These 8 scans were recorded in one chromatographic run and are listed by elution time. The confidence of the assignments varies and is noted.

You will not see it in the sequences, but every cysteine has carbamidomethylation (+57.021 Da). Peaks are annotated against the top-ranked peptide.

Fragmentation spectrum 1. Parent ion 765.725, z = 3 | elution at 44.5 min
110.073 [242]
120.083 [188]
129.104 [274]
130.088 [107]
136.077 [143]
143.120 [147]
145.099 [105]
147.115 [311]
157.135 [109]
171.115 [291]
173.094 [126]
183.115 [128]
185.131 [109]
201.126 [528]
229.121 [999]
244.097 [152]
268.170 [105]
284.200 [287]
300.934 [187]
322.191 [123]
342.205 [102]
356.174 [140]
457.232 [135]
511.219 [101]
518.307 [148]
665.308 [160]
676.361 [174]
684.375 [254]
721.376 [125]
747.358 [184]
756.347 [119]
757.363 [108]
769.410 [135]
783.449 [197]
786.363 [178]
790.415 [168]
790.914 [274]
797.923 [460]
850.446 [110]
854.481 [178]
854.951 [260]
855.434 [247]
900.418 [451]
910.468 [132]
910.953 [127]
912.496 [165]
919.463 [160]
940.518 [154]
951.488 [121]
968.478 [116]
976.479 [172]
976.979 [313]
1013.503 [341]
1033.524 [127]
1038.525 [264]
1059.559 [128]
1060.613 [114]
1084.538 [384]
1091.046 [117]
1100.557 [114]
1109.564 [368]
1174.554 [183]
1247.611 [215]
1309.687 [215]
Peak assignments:
129.10: y1-H2O
130.09: y1-NH3
147.12: y1
201.13: a2
229.12: b2
268.17: y4^2
342.21: b3
457.23: b4
518.31: y4-NH3
790.42: y15^2
790.91: y15^2 13C
850.45: y7
951.49: y8
976.48: y18^2
976.98: y18^2 13C
1038.53: y9
1109.56: y10
1309.69: y12
Proposed sequence: IDIDQEGNVSIASTEADM[Oxidation]IKK with an M+2 precursor
Probability: 90%
Next best: IDIDQEGN[Deamidated]VSIASTEADM[Oxidation]IKK with an M+1 precursor (prob. 10%)

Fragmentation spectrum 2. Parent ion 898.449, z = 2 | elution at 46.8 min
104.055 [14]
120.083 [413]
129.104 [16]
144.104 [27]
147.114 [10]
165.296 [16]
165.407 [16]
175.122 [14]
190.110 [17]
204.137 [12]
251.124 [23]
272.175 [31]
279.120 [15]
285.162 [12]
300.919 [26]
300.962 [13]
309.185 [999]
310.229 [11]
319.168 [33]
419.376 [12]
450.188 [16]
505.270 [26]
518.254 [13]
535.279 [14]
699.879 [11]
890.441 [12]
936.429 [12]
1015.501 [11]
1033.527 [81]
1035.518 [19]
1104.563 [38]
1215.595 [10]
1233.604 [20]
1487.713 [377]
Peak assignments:
104.06: Imm-M
120.08: Imm-F
129.10: y1-H2O
147.11: y1
204.14: y2
251.12: a2
279.12: b2
319.17: y3
450.19: b4
505.27: y5
1033.53: y11
1104.56: y12
1215.60: y13-H2O
1233.60: y13
Proposed sequence: MFNGLEAPSSGTVSVN[Deamidated]GK
Probability: 90%
Next best: none

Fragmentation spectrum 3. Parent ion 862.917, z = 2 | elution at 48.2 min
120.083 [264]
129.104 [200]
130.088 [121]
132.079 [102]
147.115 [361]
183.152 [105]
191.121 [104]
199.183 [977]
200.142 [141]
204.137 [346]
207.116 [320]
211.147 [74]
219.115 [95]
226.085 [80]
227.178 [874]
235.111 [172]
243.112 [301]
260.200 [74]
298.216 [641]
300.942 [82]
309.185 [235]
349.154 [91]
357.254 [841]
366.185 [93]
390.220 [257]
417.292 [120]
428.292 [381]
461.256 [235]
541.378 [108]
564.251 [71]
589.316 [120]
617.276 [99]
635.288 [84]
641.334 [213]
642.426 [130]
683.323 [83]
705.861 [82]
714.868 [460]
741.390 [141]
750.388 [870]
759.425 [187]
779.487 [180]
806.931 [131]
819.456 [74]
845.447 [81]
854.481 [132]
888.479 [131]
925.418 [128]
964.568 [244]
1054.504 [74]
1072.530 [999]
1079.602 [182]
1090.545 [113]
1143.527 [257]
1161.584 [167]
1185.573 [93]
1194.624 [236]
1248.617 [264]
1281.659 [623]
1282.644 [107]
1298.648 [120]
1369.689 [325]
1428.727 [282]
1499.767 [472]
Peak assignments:
120.08: Imm-F
129.10: y1-H2O
130.09: y1-NH3
147.12: y1
204.14: y2
207.12: a2
235.11: b2
349.15: b3
390.22: y3
461.26: y4
564.25: b5
589.32: y5
617.28: b6-H2O
635.29: b6
759.43: y7
1072.53: y9-H2O
1090.55: y9
1161.58: y10
1248.62: y11
Proposed sequence: SFNQSAW[Oxidation]EGLQAWGK
Probability: 75%
Next best: something else (prob. 25%)

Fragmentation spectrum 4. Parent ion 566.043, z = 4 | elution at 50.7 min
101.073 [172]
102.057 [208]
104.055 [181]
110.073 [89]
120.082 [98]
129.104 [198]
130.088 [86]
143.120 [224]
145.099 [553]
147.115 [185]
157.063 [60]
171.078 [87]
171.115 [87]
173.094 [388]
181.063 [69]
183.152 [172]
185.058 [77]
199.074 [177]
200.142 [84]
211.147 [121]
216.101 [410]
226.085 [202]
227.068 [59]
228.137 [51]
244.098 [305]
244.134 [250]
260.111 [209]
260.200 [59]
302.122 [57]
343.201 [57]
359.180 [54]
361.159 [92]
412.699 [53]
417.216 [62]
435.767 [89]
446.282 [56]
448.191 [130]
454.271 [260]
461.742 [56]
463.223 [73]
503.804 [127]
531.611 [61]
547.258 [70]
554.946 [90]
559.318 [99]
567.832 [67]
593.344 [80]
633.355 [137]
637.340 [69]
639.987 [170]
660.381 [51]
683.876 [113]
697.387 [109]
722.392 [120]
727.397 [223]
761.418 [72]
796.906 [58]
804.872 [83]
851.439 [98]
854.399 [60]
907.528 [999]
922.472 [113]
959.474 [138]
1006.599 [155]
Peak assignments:
102.06: Imm-E
104.06: Imm-M
110.07: Imm-H
120.08: Imm-F
129.10: y1-H2O
130.09: y1-NH3
145.10: a2
147.12: y1
173.09: b2
244.13: b3
343.20: b4
417.22: y7-H2O^2
448.19: int(EGNF)
461.74: y8^2
593.34: y5
639.99: y17^3
722.39: y6
804.87: y14^2
851.44: y7
854.40: y15^2
922.47: y8
959.47: y17^2
Proposed sequence: TAAVPIVHMMDTAAEEGNFKK with an M+1 precursor
Probability: 99%
Next best: none

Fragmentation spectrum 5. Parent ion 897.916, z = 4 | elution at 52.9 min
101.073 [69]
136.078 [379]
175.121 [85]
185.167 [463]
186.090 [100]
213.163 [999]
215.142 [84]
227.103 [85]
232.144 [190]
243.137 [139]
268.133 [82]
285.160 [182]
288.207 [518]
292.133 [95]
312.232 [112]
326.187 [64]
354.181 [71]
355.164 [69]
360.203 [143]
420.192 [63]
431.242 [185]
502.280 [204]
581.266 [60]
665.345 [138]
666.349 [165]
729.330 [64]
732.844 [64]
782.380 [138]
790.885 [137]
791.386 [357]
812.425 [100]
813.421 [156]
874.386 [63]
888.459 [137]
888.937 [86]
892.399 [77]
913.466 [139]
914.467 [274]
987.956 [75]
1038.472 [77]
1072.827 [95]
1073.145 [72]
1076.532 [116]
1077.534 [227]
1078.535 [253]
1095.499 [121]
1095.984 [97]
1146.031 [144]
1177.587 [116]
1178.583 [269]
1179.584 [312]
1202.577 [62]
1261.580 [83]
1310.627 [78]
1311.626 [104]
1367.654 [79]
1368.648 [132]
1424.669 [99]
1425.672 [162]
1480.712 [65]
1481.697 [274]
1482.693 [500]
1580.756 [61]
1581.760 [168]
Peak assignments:
101.07: a1
136.08: Imm-Y
175.12: y1
186.09: b2
268.13: b3-NH3
285.16: b3
288.21: y2
354.18: b4-H2O
355.16: b4-NH3
581.27: b6-NH3
729.33: b7
874.39: b8-H2O
892.40: b8
987.96: y16^2
1038.47: y17^2
1095.50: y18^2
1146.03: y19^2
Proposed sequence: QGVSPEMYYQLTNTTEEDLHKQM[Oxidation]EEDADIR with an M+2 precursor
Probability: 85%
Next best: something else (prob. 15%)

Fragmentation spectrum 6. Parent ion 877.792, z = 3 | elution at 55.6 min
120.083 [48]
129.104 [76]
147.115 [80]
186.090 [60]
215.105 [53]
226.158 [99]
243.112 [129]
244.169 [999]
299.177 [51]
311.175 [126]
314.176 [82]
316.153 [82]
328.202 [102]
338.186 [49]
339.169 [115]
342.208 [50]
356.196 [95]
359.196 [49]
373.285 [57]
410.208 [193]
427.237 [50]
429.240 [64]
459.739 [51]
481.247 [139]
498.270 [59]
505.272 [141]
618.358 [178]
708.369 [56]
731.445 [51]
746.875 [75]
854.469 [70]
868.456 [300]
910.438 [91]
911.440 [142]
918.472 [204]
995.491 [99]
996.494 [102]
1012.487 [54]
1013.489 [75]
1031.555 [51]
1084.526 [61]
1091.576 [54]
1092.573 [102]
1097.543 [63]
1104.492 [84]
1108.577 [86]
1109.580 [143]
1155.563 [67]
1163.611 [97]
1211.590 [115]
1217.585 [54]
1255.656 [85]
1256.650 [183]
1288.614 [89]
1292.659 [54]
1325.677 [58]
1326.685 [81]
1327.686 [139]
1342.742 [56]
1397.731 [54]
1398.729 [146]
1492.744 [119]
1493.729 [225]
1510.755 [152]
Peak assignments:
129.10: y1-H2O
147.12: y1
373.29: y3
459.74: y8^2
854.47: y8-CH4SO
918.47: y8
1031.56: y9
1104.49: b10
1217.59: b11
1288.61: b12
1342.74: y12
Proposed sequence: ATMHYLSENGIAPTILPGDM[Oxidation]ELLK with an M+1 precursor
Probability: 75%
Next best: ATMHYLSENGIAPTILP[Oxidation]GDMELLK with an M+1 precursor (prob. 15%)

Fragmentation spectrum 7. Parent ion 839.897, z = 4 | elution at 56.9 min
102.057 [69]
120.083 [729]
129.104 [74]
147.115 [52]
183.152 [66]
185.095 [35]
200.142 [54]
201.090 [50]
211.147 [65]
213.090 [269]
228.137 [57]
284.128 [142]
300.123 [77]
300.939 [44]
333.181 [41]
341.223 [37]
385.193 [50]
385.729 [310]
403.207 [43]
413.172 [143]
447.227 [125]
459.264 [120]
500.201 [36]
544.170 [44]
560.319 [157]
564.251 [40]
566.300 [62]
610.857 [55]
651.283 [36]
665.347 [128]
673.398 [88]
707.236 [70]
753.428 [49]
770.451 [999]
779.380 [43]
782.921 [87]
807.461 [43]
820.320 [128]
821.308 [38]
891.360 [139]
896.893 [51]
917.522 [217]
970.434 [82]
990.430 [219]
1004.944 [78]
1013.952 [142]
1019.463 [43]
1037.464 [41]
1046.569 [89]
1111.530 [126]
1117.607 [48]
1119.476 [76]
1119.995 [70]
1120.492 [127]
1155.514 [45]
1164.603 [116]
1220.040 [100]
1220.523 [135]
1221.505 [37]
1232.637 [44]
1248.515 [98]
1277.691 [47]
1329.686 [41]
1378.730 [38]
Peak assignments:
102.06: Imm-E
120.08: Imm-F
129.10: y1-H2O
147.12: y1
183.15: int(PI-CO)
185.10: int(SP)
200.14: int(IN-CO)
201.09: int(AE)
211.15: int(PI)
213.09: int(PD)
228.14: int(IN)
284.13: int(PDA)
300.12: int(SPD)
333.18: y3
341.22: int(IIN)
385.73: y7^2
413.17: int(PDAE)
447.23: y4
459.26: y8^2
544.17: b4
564.25: int(PDFGF)
651.28: int(PDFGFS)
665.35: y12^2
673.40: y6
707.24: b5
753.43: y7-NH3
770.45: y7
820.32: b6
891.36: b7
896.89: b15^2
917.52: y8
970.43: b16^2
990.43: b8
1004.94: b17-H2O^2
1013.95: b17^2
1046.57: y9
1117.61: y10
1119.48: b9
1120.00: b19^2
1120.49: b19^2 13C
1155.51: b20^2
1220.04: b21^2
1220.52: a10
1232.64: y11
1248.52: b10
1329.69: y12
Proposed sequence: CMDHYLAVEEKPDFGFSPDAEFPIINGEK with an M+1 precursor
Probability: 99%
Next best: none

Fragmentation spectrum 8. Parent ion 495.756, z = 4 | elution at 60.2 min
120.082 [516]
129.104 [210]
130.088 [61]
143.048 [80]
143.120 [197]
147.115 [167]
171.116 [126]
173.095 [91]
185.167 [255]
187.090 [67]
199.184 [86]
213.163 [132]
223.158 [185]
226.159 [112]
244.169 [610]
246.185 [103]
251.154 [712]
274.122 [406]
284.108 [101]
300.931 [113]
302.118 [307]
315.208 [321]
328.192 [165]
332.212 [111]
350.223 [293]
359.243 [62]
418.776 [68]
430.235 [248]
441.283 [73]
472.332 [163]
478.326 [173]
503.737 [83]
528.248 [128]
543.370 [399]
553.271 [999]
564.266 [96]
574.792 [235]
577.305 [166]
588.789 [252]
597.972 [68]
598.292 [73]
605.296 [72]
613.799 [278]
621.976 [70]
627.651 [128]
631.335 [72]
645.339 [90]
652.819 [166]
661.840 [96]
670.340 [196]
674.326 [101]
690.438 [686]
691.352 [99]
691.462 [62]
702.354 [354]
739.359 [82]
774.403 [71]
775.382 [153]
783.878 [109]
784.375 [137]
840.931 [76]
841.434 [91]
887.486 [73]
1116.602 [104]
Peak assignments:
120.08: Imm-F
129.10: y1-H2O
130.09: y1-NH3
143.12: a2
147.12: y1
171.12: b2
226.16: y2-H2O
244.17: y2
315.21: y3
430.24: y4
528.25: b5
564.27: y10^2
577.31: y5
613.80: y11^2
670.34: y12^2
674.33: y6-NH3
691.35: y6
840.93: y15^2
841.43: y15^2 13C
Proposed sequence: VAENNLIVVDALNFDAPK + a calcium ion in place of two protons (+37.947 Da) (site open)
Probability: 90%
Next best: none

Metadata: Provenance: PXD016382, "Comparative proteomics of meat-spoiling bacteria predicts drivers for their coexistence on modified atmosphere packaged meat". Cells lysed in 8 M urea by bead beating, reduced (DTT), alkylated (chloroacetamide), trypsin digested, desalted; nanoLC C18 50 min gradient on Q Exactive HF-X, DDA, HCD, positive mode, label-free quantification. Sample details: material: bacterial cells; medium: meat simulation medium; time: exponential growth phase. The digesting enzyme was trypsin. Measured on Q Exactive HF-X (HCD).